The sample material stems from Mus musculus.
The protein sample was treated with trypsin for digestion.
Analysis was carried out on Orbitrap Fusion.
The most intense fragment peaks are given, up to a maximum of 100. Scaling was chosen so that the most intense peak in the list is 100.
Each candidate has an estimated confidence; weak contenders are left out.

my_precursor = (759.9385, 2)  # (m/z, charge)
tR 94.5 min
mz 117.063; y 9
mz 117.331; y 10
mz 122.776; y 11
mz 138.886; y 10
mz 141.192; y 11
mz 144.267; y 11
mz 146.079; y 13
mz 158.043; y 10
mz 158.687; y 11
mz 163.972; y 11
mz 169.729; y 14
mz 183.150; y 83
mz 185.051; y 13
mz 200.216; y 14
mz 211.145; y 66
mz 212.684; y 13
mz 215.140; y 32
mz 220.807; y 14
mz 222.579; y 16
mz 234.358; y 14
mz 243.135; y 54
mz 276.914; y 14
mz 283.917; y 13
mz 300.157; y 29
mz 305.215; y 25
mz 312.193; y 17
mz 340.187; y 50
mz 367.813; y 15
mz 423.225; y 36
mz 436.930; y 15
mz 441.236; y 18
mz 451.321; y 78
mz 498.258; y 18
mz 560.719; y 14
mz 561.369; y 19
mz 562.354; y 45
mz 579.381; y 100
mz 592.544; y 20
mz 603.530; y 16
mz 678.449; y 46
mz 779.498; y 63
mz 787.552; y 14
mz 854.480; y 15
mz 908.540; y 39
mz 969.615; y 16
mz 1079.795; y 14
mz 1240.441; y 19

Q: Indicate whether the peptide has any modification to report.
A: Yes. The peptide carries the following: a TMTpro tag on K11.

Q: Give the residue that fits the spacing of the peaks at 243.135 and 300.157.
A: Gap of 57.022 observed, consistent with residue mass 57.021 for glycine (G).

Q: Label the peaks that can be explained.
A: 451.321 is y1 +K[+304.2071], 579.381 is y2 +Q, 678.449 is y3 +V, 779.498 is y4 +T, 908.540 is y5 +E, 243.135 is b2 +IE, 300.157 is b3 +G, 498.258 is b5 +TP, 561.369 is y2-H2O, 562.354 is y2-NH3, 215.140 is a2, 183.150 is internal PL-CO, 211.145 is internal PL, 312.193 is internal TPL, 340.187 is internal PLE, 441.236 is internal TPLE, 305.215 is cleaved tag

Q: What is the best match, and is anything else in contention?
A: IEGTPLETVQK[+304.2071]
ID confidence: 0.99

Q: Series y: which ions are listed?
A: y1, y2, y3, y4 and y5.

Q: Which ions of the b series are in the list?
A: b2, b3 and b5.

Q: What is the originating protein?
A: NADH dehydrogenase [ubiquinone] 1 beta subcomplex subunit 3 (Ndufb3, Q9CQZ6), residues 30 to 40.

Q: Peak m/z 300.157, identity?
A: That's b3 at m/z 300.157, in other words the first 3 residues (IEG), charge 1+.